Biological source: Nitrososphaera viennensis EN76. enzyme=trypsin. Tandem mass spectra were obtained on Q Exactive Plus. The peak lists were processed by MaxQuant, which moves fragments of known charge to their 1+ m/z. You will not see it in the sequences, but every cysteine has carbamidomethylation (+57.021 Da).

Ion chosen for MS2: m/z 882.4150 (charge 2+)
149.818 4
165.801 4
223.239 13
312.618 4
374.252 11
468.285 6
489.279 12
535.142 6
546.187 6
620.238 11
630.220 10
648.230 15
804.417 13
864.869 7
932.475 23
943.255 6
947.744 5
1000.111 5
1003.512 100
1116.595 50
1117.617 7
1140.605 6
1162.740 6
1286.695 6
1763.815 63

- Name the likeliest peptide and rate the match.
  SDCDGLIAQSLDDRAK (confidence 99%)

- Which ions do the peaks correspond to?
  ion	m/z
y3	374.252
y4	489.279
y7	804.417
y8	932.475
y9	1003.512
y10	1116.595
y12	1286.695
b5	535.142
b6	648.230
b6-H2O	630.220
precursor	1763.815

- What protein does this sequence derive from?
  Alpha/beta hydrolase fold protein (yisY, A0A060HN94), residues 142 to 157.

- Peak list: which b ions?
  b5 and b6.